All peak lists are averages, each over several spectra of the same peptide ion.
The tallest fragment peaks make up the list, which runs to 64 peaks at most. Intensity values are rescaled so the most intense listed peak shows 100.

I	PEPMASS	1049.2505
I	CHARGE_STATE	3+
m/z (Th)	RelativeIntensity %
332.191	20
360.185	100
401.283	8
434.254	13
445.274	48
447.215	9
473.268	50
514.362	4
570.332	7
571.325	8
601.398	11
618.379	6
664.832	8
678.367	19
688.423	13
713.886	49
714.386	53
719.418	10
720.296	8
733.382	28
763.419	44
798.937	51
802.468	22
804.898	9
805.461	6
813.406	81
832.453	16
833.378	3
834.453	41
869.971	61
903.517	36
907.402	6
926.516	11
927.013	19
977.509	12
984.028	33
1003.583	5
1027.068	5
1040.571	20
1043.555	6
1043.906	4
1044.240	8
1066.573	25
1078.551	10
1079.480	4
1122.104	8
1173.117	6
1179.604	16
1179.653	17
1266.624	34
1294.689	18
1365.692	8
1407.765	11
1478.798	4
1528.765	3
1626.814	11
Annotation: 401.283 y3 +LLR, 514.362 y4 +L, 601.398 y5 +S, 688.423 y6 +S, 802.468 y7 +N, 903.517 y8 +T, 1066.573 y9 +Y, 1179.653 y10 +L, 1294.689 y11 +D, 1407.765 y12 +I, 1478.798 y13 +A, 1003.583 b10, 678.367 b14++, 713.886 b15++ +A, 763.419 b16++ +V, 798.937 b17++ +A, 834.453 b18++ +A, 869.971 b19++ +A, 926.516 b20++ +I, 984.028 b21++ +D, 1040.571 b22++ +L, 1122.104 b23++ +Y, 1043.555 p-NH3+++, 714.386 b15++ isotope, 927.013 b20++ isotope, 1043.906 p-NH3+++ isotope, 1044.240 p-NH3+++ 2nd isotope
Rank 1: IILAGEHAVVHGSAAVAAAIDLYTNSSLLLR - 99%
Molecular formula: C141H233N39O42
Calculated monoisotopic mass: 3144.7295 Da
Intensity explained: 52%
Cleavages seen: 16 of 30
Order not fixed by the main ion series: I1-V10, H11-A14, L29-R31

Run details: Sample from Zea mays. Ion dissociation was performed by CID.